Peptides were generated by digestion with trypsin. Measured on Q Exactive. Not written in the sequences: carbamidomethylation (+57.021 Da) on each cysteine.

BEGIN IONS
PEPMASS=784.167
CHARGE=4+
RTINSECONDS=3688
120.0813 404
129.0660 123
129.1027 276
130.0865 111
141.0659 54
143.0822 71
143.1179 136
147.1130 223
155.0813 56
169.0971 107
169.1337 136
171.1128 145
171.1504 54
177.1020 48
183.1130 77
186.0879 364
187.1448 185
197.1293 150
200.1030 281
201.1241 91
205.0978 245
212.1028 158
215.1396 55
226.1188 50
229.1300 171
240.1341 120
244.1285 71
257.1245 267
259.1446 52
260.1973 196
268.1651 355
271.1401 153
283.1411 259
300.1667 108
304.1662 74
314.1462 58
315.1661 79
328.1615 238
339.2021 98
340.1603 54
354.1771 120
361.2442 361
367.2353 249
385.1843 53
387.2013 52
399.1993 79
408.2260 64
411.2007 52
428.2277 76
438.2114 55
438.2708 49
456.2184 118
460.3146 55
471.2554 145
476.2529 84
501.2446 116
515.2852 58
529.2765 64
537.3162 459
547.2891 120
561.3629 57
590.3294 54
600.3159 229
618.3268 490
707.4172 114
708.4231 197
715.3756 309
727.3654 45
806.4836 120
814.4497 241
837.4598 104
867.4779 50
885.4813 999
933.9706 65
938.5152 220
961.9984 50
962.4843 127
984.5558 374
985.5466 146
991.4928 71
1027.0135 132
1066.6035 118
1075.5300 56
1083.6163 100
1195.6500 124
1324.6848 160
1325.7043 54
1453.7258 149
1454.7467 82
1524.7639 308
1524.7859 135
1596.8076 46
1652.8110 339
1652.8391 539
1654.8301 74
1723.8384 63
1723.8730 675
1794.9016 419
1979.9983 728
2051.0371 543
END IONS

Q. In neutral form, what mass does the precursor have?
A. A neutral mass of 3132.639 Da follows from (m/z − 1.00728) × 4.

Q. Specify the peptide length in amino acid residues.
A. Number of residues: 33.

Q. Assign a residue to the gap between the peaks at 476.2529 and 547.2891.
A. The spacing comes out at 71.0362. That corresponds to alanine (A), residue mass 71.0371.

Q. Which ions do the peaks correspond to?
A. y1 +K = 147.1130; y2 +L = 260.1973; y3 +T = 361.2442; y4 +V = 460.3146; y5 +T = 561.3629; y6 +F = 708.4231; y7 +E = 837.4598; y8 +T = 938.5152; y9 +K = 1066.6035; y10 +E = 1195.6500; y11 +E = 1324.6848; y12 +E = 1453.7258; y12++ = 727.3654; y13 +A = 1524.7859; y15 +GA = 1652.8391; y16 +A = 1723.8730; y17 +A = 1794.9016; y19++ +GA = 961.9984; y20 +G = 1979.9983; y21 +A = 2051.0371; b2 +FG = 205.0978; b3 +V = 304.1662; b5 +TA = 476.2529; b6 +A = 547.2891; b7 +A = 618.3268; b8 +P = 715.3756; b9 +V = 814.4497; b10 +A = 885.4813; b11 +V = 984.5558; b12 +V = 1083.6163; y1-H2O = 129.1027; y1-NH3 = 130.0865; b4-H2O = 387.2013; b6-H2O = 529.2765; b7-H2O = 600.3159; b10-H2O = 867.4779; a2 = 177.1020; a7 = 590.3294; AG internal = 129.0660; AA internal = 143.0822; VA-CO internal = 143.1179; AP internal = 169.0971; PV-CO internal = 169.1337; VA internal = 171.1128; VT-H2O internal = 183.1130; AGG internal = 186.0879; TL-CO internal = 187.1448; PV internal = 197.1293; GAA internal = 200.1030; VT internal = 201.1241; TL internal = 215.1396; TAA-H2O internal = 226.1188; AAP internal = 240.1341; TAA internal = 244.1285; AGGA internal = 257.1245; APV internal = 268.1651; GAAA internal = 271.1401; TAAA internal = 315.1661; AAPV internal = 339.2021; PVAV internal = 367.2353; immonium F = 120.0813

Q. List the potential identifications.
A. {"FGVTAAAPVAVVAGGAAAGAAEEEKTEFTVTLK": "confident, 99%"}

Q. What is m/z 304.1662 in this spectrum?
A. The peak at m/z 304.1662 belongs to b3, i.e. the first 3 residues (FGV), charge 1+.

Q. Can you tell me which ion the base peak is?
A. m/z 885.4813 corresponds to b10, i.e. the first 10 residues (FGVTAAAPVA), charge 1+.

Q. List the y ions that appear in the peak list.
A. y1, y2, y3, y4, y5, y6, y7, y8, y9, y10, y11, y12, y13, y15, y16, y17, y19, y20 and y21.